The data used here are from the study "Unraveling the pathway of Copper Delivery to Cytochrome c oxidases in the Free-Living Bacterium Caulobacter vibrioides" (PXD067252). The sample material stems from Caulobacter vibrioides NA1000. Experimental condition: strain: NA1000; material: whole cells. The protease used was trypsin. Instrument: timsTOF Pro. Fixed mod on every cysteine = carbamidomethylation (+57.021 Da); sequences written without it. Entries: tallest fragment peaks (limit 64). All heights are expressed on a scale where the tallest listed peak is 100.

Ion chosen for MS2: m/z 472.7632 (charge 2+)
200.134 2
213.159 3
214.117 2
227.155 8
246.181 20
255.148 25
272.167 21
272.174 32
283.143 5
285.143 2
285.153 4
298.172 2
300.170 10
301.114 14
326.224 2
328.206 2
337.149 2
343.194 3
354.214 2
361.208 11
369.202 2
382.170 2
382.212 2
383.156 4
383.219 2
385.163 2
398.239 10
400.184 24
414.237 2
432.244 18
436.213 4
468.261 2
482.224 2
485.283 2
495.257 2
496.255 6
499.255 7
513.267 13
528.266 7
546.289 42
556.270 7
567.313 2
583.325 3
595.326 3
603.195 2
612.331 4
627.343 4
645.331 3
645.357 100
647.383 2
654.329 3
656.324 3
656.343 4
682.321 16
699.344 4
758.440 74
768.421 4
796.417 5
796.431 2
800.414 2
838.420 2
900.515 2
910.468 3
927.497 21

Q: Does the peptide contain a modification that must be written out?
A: Nope.

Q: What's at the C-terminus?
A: That is lysine (K).

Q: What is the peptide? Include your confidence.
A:
  WLVNADVK	99%

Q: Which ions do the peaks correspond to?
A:
mz,ion
213.159,internal LV
214.117,internal VN
246.181,y2
272.174,a2
300.170,b2
301.114,internal NAD
343.194,y3-H2O
361.208,y3
398.239,internal LVNA
400.184,internal VNAD
414.237,y4-H2O
432.244,y4
496.255,b4-NH3
546.289,y5
627.343,y6-H2O
645.357,y6
682.321,b6-NH3
699.344,b6
758.440,y7

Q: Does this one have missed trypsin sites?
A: None were missed.